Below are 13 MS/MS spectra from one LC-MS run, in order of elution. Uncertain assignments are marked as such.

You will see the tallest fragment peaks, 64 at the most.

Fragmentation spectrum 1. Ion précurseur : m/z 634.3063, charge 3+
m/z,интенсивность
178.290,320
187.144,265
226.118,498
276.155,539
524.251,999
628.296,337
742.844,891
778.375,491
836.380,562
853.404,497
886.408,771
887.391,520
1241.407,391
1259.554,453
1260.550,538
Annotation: 276.155 (y2), 524.251 (y8++), 1259.554 (y10), 742.844 (y12++), 778.375 (y13++), 886.408 (y15++), 853.404 (b8), 836.380 (b8-NH3), 628.296 (precursor-NH3+++), 226.118 (internal-PQ), 1260.550 (y10 isotope)
Possible identities:
1. KTDAPQPDVREEEEEK selected as M+1 (90%)
Formula: C78H126N22O33; Calculated monoisotopic mass: 1898.8858 Da; Share of listed intensity explained: 81%; Order taken from the database: T2-D3, P5-Q6, P7-D8, V9-E14, E15-K16

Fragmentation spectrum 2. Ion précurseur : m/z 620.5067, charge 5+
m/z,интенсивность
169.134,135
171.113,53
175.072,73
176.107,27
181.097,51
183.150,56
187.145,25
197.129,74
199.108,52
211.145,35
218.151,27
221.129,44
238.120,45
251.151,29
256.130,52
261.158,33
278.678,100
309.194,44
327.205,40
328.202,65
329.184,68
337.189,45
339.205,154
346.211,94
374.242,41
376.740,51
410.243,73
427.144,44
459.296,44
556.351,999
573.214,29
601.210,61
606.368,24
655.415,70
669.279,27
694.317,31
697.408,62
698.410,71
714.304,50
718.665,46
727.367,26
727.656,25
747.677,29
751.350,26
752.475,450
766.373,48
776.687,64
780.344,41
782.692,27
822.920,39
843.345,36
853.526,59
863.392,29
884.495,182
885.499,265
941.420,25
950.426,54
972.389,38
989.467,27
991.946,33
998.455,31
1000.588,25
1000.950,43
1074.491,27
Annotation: 218.151 (y2), 346.211 (y3), 459.296 (y4), 556.351 (y5), 278.678 (y5++), 655.415 (y6), 752.475 (y7), 376.740 (y7++), 853.526 (y8), 1000.588 (y9), 175.072 (b2), 601.210 (b5), 714.304 (b6), 843.345 (b7), 972.389 (b8), 780.344 (b13++), 950.426 (b16++), 782.692 (b20+++), 328.202 (y3-H2O), 329.184 (y3-NH3), 941.420 (b16-H2O++), 573.214 (a5), 169.134 (internal-PV-CO), 171.113 (internal-PT-CO), 181.097 (internal-PT-H2O), 183.150 (internal-PI-CO), 197.129 (internal-PV), 199.108 (internal-PT), 211.145 (internal-PI), 251.151 (internal-HL), 339.205 (internal-PIQ), 410.243 (internal-PIQA), 427.144 (internal-C[Carbamidomethyl]EH), 606.368 (internal-PVPIQA)
Possible identities:
1. SSC[Carbamidomethyl]EHLEESNTERPKDPTFTPVPIQAK selected as M+1 (99%)
Formula: C132H209N37O47S; Calculated monoisotopic mass: 3096.4822 Da; Share of listed intensity explained: 68%; Order taken from the database: C3-H5, S9-R13, P14-D16, P17-T18, A26-K27

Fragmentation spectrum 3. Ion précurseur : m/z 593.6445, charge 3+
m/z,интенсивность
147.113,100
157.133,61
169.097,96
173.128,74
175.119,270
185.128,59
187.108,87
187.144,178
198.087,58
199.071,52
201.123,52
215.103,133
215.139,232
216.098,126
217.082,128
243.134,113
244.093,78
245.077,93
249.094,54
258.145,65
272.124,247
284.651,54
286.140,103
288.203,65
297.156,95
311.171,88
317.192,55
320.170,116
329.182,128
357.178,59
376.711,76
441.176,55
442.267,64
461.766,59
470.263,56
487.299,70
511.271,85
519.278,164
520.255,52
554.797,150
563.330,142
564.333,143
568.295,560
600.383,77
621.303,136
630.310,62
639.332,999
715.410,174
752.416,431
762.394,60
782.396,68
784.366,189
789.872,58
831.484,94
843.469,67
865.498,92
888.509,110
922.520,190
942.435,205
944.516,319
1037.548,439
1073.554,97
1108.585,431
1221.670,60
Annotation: 175.119 (y1), 317.192 (y3), 511.271 (y5), 568.295 (y6), 284.651 (y6++), 639.332 (y7), 320.170 (y7++), 752.416 (y8), 376.711 (y8++), 865.498 (y9), 922.520 (y10), 461.766 (y10++), 1037.548 (y11), 519.278 (y11++), 1108.585 (y12), 554.797 (y12++), 1221.670 (y13), 215.103 (b2), 272.124 (b3), 187.108 (a2), 157.133 (internal-LA-CO), 185.128 (internal-LA), 187.144 (internal-TL-CO), 198.087 (internal-NT-H2O), 215.139 (internal-TL), 216.098 (internal-NT), 244.093 (internal-DGA), 286.140 (internal-N[Deamidated]GL), 311.171 (internal-NTL-H2O), 329.182 (internal-NTL), 357.178 (internal-LAN[Deamidated]G)
Possible identities:
1. VDGANTLAN[Deamidated]GLIAGGHAAR (99%)
Formula: C74H123N25O26; Calculated monoisotopic mass: 1777.9071 Da; Share of listed intensity explained: 64%; Order taken from the database: V1-D2, A4-T6, G15-H16

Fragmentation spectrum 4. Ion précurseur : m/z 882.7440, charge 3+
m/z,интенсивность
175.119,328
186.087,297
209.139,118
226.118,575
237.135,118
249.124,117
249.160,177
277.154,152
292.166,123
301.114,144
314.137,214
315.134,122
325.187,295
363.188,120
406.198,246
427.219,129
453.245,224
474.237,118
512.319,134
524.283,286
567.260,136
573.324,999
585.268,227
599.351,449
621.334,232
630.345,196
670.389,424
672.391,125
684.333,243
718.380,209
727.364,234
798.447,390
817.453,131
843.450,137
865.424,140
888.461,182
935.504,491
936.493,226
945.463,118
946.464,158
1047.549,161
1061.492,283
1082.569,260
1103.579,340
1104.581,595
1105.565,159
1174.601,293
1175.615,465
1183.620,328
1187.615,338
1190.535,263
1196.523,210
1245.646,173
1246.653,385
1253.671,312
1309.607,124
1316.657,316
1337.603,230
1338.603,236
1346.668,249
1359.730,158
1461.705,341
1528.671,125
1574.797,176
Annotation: 573.324 (y5), 672.391 (y6), 843.450 (y8), 946.464 (y9), 1061.492 (y10), 1190.535 (y11), 1337.603 (y12), 292.166 (b2), 1196.523 (b10), 1309.607 (b11), 1338.603 (y12 isotope)
Possible identities:
1. YKDSAQKDEMIFEDCGNVPSEIK (90%)
Formula: C113H176N28O41S2; Calculated monoisotopic mass: 2645.1989 Da; Share of listed intensity explained: 18%; Order taken from the database: Y1-K2, D3-M10, G16-N17, P19-K23

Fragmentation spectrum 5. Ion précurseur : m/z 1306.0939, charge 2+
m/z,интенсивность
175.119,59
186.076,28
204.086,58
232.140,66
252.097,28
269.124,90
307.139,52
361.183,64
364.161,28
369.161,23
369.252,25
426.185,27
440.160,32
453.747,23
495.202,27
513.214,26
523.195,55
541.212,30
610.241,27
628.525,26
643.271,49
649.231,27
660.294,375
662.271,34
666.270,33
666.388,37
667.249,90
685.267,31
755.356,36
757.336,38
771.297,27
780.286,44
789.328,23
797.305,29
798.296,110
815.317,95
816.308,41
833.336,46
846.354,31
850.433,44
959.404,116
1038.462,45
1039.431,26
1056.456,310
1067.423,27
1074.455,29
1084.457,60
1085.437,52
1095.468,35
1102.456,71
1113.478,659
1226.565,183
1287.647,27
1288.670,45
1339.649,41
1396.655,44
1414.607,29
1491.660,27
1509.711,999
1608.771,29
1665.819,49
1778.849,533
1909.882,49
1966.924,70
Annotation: 175.119 (y1), 232.140 (y2), 361.183 (y3), 660.294 (y6), 789.328 (y7), 846.354 (y8), 959.404 (y9), 1056.456 (y10), 1113.478 (y11), 1226.565 (y12), 1339.649 (y13), 1396.655 (y14), 1509.711 (y15), 755.356 (y15++), 1608.771 (y16), 1665.819 (y17), 1778.849 (y18), 1909.882 (y19), 1966.924 (y20), 269.124 (b3), 833.336 (b9), 1102.456 (b12), 643.271 (y6-NH3), 1038.462 (y10-H2O), 1039.431 (y10-NH3), 1095.468 (y11-H2O), 252.097 (b3-NH3), 440.160 (b5-NH3), 541.212 (b6-NH3), 685.267 (b8-NH3), 815.317 (b9-H2O), 816.308 (b9-NH3), 1084.457 (b12-H2O), 1085.437 (b12-NH3)
Possible identities:
1. NGPMGTSGMP[Oxidation]GVP[Oxidation]GLIGPP[Oxidation]GEP[Oxidation]GEEGR (75%)
2. something unlisted (25%)

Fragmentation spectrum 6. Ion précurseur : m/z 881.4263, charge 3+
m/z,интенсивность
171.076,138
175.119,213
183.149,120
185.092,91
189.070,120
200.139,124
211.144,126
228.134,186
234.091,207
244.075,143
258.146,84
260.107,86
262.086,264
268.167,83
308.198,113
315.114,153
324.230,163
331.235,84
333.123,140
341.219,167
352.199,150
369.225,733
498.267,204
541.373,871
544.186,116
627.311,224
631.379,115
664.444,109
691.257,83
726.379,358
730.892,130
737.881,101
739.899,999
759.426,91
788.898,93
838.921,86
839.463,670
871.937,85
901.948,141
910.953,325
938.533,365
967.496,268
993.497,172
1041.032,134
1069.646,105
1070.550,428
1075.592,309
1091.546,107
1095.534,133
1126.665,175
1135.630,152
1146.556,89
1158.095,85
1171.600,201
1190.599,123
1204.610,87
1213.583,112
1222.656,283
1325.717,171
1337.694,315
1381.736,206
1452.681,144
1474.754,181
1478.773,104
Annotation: 175.119 (y1), 369.225 (y3), 498.267 (y4), 627.311 (y5), 726.379 (y6), 839.463 (y7), 938.533 (y8), 1075.592 (y9), 1222.656 (y10), 1337.694 (y11), 1474.754 (y12), 737.881 (y12++), 838.921 (y14++), 910.953 (y16++), 967.496 (y17++), 1041.032 (y18++), 1190.599 (y21++), 262.086 (b2), 333.123 (b3), 352.199 (y3-NH3), 901.948 (y16-H2O++), 1146.556 (y20-NH3++), 244.075 (b2-H2O), 315.114 (b3-H2O), 544.186 (b5-NH3), 691.257 (b6-NH3), 234.091 (a2), 258.146 (internal-LGS)
Possible identities:
1. C[Carbamidomethyl]TANNFLGSTTHDFHVIVEEPPR selected as M+1 (99%)
Formula: C115H173N33O37S; Calculated monoisotopic mass: 2640.2391 Da; Share of listed intensity explained: 50%; Order taken from the database: C1-T2, G8-S9

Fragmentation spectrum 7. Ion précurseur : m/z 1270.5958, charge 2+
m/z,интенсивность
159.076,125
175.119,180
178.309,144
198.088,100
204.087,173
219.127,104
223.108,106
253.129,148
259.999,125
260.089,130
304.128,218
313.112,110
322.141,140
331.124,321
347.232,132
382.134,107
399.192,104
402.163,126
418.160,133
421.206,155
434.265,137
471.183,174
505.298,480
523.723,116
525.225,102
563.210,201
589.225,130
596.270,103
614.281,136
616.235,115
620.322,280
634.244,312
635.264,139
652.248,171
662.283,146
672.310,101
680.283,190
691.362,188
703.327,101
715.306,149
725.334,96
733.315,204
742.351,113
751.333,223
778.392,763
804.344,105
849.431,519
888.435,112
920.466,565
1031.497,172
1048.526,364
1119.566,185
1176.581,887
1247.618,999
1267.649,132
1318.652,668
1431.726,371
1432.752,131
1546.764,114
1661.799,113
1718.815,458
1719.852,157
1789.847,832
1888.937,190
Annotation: 347.232 (y3), 434.265 (y4), 505.298 (y5), 620.322 (y6), 691.362 (y7), 778.392 (y8), 849.431 (y9), 920.466 (y10), 1048.526 (y11), 1119.566 (y12), 1176.581 (y13), 1247.618 (y14), 1318.652 (y15), 1431.726 (y16), 1546.764 (y17), 1661.799 (y18), 1718.815 (y19), 1789.847 (y20), 1888.937 (y21), 159.076 (b2), 331.124 (b4), 402.163 (b5), 652.248 (b7), 751.333 (b8), 1031.497 (y11-NH3), 198.088 (b3-H2O), 313.112 (b4-H2O), 471.183 (b6-H2O), 634.244 (b7-H2O), 733.315 (b8-H2O), 804.344 (b9-H2O), 260.089 (internal-SGD), 304.128 (internal-ASY-H2O), 322.141 (internal-ASY), 421.206 (internal-ASYV)
Possible identities:
1. ASGDASYVAGDDLAAGAQAASADASSLK (99%)
Formula: C104H166N30O44; Calculated monoisotopic mass: 2539.1674 Da; Share of listed intensity explained: 74%; Order taken from the database: A1-S2, G3-D4, S6-Y7, S26-K28

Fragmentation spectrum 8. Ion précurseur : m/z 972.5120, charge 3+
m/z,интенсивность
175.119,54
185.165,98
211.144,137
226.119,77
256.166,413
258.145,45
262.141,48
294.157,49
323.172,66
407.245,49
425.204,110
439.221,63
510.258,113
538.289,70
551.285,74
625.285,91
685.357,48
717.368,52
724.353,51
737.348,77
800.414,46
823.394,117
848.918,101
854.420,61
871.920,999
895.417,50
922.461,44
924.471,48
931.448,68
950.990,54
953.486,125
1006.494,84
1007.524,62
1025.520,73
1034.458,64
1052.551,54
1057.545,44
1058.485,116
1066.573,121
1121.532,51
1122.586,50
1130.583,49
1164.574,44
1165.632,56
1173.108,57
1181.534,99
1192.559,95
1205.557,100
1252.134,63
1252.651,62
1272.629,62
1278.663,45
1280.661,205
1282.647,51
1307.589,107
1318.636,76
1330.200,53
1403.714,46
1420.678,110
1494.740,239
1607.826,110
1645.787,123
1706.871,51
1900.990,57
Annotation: 439.221 (y3), 510.258 (y4), 625.285 (y5), 724.353 (y6), 924.471 (y8), 1025.520 (y9), 1282.647 (y11), 1494.740 (y13), 1607.826 (y14), 1706.871 (y15), 1900.990 (y17), 950.990 (y17++), 1007.524 (y18++), 1122.586 (y20++), 1173.108 (y21++), 1252.134 (y23++), 1280.661 (y24++), 1330.200 (y25++), 256.166 (b3), 258.145 (y2-H2O), 294.157 (internal-GHV), 407.245 (internal-VIGH)
Possible identities:
1. AALVGGTTMVIGHVLPDKETSLVDAYEK selected as M+1 (99%)
Formula: C129H212N32O42S; Calculated monoisotopic mass: 2913.5158 Da; Share of listed intensity explained: 33%; Order taken from the database: A1-L3, G6-T7, M9-V10, G12-H13, P16-D17, K18-E19, S21-L22, Y26-K28

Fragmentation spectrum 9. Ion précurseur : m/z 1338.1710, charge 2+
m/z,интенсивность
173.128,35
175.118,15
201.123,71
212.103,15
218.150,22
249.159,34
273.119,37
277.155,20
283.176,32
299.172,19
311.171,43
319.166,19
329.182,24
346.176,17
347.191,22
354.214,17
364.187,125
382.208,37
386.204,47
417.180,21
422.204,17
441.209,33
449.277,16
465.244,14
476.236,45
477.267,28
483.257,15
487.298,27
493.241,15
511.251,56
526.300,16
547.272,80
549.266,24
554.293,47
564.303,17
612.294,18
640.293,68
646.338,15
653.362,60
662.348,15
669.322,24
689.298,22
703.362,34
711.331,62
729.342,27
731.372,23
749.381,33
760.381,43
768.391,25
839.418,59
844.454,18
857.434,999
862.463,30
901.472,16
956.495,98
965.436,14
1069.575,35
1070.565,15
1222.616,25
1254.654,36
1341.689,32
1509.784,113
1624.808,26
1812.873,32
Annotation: 218.150 (y2), 347.191 (y3), 476.236 (y4), 547.272 (y5), 646.338 (y6), 703.362 (y7), 760.381 (y8), 857.434 (y9), 956.495 (y10), 1069.575 (y11), 1254.654 (y13), 1341.689 (y14), 1509.784 (y16), 1624.808 (y17), 1812.873 (y19), 201.123 (b2), 364.187 (b3), 477.267 (b4), 564.303 (b5), 749.381 (b7), 862.463 (b8), 329.182 (y3-H2O), 839.418 (y9-H2O), 662.348 (y14-H2O++), 346.176 (b3-H2O), 731.372 (b7-H2O), 844.454 (b8-H2O), 901.472 (b9-H2O), 173.128 (a2), 449.277 (a4), 212.103 (internal-PGG), 249.159 (internal-YI-CO), 273.119 (internal-SGQ), 277.155 (internal-YI), 299.172 (internal-GQL), 311.171 (internal-VPGG), 382.208 (internal-PGGVA), 386.204 (internal-ISGQ), 417.180 (internal-LGMD), 441.209 (internal-PASGQ), 511.251 (internal-PGGVAE), 554.293 (internal-PASGQL)
Possible identities:
1. TVYISGQLGMDPASGQLVPGGVAEEAK selected as M+1 (90%)
Formula: C116H188N30O40S; Calculated monoisotopic mass: 2673.3320 Da; Share of listed intensity explained: 82%; Order taken from the database: T1-V2, G6-Q7, G9-M10, P12-A13, G15-Q16, A26-K27

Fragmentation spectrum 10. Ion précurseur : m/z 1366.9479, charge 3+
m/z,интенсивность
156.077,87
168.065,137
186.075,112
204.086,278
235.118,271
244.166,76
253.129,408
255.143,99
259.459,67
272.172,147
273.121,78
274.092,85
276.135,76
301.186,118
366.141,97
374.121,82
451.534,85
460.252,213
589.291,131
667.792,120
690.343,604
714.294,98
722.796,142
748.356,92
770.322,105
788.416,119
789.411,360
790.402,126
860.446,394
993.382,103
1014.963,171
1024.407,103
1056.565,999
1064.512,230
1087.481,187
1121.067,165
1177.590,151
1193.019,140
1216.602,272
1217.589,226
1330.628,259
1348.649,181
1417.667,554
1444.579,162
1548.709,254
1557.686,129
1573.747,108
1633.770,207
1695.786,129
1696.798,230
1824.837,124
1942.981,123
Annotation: 272.172 (y2), 460.252 (y4), 589.291 (y5), 690.343 (y6), 789.411 (y7), 860.446 (y8), 1056.565 (y10), 1216.602 (y11), 1330.628 (y12), 1417.667 (y13), 1548.709 (y14), 1695.786 (y15), 1444.579 (b13), 722.796 (b13++), 1557.686 (b14), 255.143 (y2-NH3), 993.382 (b9-H2O), 714.294 (b13-NH3++), 1193.019 (b21-NH3++), 276.135 (internal-FQ), 374.121 (internal-EED), 1696.798 (y15 isotope)
Possible identities:
1. EGDKEEDHAGTFQIIDEEETQFMSNC[Carbamidomethyl]PVAVTESTPR selected as M+2 (90%)
Formula: C171H262N46O67S2; Calculated monoisotopic mass: 4095.7950 Da; Share of listed intensity explained: 56%; Order taken from the database: E1-Q13, I15-Q21, P27-V28, S33-T34, P35-R36

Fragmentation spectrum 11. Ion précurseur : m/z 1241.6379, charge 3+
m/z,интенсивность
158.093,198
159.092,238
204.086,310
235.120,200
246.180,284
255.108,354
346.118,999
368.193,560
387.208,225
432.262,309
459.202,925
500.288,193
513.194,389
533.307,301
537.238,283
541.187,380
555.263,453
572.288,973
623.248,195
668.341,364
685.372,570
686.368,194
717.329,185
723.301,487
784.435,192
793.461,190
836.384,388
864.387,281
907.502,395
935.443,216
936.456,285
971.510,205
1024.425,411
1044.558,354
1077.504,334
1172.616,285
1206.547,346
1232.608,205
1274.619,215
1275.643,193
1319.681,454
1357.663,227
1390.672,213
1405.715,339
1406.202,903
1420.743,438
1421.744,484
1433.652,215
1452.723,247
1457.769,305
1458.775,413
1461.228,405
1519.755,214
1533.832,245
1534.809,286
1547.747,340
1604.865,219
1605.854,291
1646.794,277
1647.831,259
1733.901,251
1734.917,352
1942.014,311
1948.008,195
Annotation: 246.180 (y2), 432.262 (y3), 533.307 (y4), 793.461 (y6), 907.502 (y7), 1044.558 (y8), 1172.616 (y9), 1319.681 (y10), 1420.743 (y11), 1533.832 (y12), 1604.865 (y13), 1733.901 (y14), 1948.008 (y16), 1357.663 (y23++), 1406.202 (y24++), 1519.755 (y26++), 346.118 (b3), 459.202 (b4), 572.288 (b5), 685.372 (b6), 784.435 (b7), 1647.831 (b15), 1461.228 (y25-H2O++), 555.263 (b5-NH3), 668.341 (b6-NH3), 158.093 (a2), 235.120 (internal-PH), 387.208 (internal-C[Carbamidomethyl]LL), 500.288 (internal-C[Carbamidomethyl]LLL), 159.092 (imm. W), 1421.744 (y11 isotope), 1734.917 (y14 isotope)
Possible identities:
1. NAC[Carbamidomethyl]LLLVQPHDASDLQN[Deamidated]VEALTFQHNFLTWVK (70%)
2. NAC[Carbamidomethyl]LLLVQPHDASDLQ[Deamidated]NVEALTFQHNFLTWVK (10%)
3. NAC[Carbamidomethyl]LLLVQPHDASDLQNVEALTFQHNFLTWVK selected as M+1 (5%)
4. something unlisted (15%)

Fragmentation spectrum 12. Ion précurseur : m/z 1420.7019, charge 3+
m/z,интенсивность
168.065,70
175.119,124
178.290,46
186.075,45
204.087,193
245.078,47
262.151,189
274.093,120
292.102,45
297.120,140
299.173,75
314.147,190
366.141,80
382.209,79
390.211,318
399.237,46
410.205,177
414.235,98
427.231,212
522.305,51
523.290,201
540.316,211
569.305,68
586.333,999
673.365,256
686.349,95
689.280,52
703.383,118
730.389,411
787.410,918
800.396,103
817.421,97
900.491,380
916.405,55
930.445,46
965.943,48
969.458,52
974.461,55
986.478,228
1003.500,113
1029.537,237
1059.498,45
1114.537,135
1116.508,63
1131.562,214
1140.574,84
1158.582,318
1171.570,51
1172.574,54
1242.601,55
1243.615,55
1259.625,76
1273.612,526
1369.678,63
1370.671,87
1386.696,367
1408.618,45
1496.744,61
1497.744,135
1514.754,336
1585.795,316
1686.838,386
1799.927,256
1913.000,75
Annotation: 175.119 (y1), 262.151 (y2), 390.211 (y3), 586.333 (y5), 673.365 (y6), 730.389 (y7), 787.410 (y8), 900.491 (y9), 1029.537 (y10), 1158.582 (y11), 1273.612 (y12), 1386.696 (y13), 1514.754 (y14), 1585.795 (y15), 1686.838 (y16), 1799.927 (y17), 1913.000 (y18), 314.147 (b3), 427.231 (b4), 540.316 (b5), 703.383 (b6), 817.421 (b7), 1003.500 (b8), 1131.562 (b9), 1259.625 (b11), 569.305 (y5-NH3), 1140.574 (y11-H2O), 1496.744 (y14-H2O), 1497.744 (y14-NH3), 297.120 (b3-NH3), 410.205 (b4-NH3), 522.305 (b5-H2O), 523.290 (b5-NH3), 686.349 (b6-NH3), 800.396 (b7-NH3), 986.478 (b8-NH3), 1114.537 (b9-NH3), 1171.570 (b10-NH3), 1242.601 (b11-NH3), 1369.678 (b12-H2O), 1370.671 (b12-NH3), 399.237 (a4), 245.078 (internal-DE), 299.173 (internal-GQI), 414.235 (internal-LTAQ), 1172.574 (b10-NH3 isotope), 1243.615 (b11-NH3 isotope)
Possible identities:
1. QGQIIYNWQGAQSTQDEVAASAILTAQLDEELGGSPVQSR selected as M+1 (95%)
Formula: C182H288N52O66; Calculated monoisotopic mass: 4258.0778 Da; Share of listed intensity explained: 90%; Order taken from the database: Q1-Q3, G10-A11, Q12-A22, P36-V37

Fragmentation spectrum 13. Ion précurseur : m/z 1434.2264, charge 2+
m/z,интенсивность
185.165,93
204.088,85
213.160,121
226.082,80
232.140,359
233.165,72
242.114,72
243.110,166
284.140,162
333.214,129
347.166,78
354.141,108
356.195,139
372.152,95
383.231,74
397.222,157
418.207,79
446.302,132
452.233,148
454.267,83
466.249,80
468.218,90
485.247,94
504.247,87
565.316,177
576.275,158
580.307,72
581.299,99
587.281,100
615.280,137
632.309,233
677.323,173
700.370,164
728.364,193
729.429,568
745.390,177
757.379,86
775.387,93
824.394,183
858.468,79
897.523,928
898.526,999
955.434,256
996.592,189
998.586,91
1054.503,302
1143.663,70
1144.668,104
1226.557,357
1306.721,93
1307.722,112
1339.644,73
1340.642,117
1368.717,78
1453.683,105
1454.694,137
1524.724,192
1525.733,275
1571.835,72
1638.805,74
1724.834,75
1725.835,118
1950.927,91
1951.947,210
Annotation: 232.140 (y2), 347.166 (y3), 418.207 (y4), 576.275 (y6), 677.323 (y7), 824.394 (y8), 955.434 (y9), 1054.503 (y10), 1226.557 (y12), 1339.644 (y13), 1453.683 (y14), 1524.724 (y15), 1724.834 (y17), 1950.927 (y19), 504.247 (b4), 632.309 (b5), 745.390 (b6), 858.468 (b7), 615.280 (b5-NH3), 728.364 (b6-NH3), 233.165 (a2), 354.141 (internal-ENQ-H2O), 356.195 (internal-NQL), 372.152 (internal-ENQ), 1340.642 (y13 isotope), 1454.694 (y14 isotope), 1525.733 (y15 isotope), 1725.835 (y17 isotope), 1951.947 (y19 isotope)
Possible identities:
1. LFENQLIGPESIANIGDVMFTGTADGR selected as M+2 (90%)
Formula: C125H197N33O42S; Calculated monoisotopic mass: 2864.4015 Da; Share of listed intensity explained: 44%; Order taken from the database: L1-N4, P9-E10, S11-I12, G16-D17, G22-T23, G26-R27

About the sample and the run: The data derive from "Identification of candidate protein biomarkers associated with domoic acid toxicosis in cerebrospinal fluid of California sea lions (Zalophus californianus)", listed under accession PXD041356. Sample organism: Zalophus californianus. Conditions of this sample: material: cerebrospinal fluid; setting: stranded animals in rehabilitation, collected post-mortem. Protease: trypsin. Measurements were performed with Orbitrap Fusion Lumos as the instrument.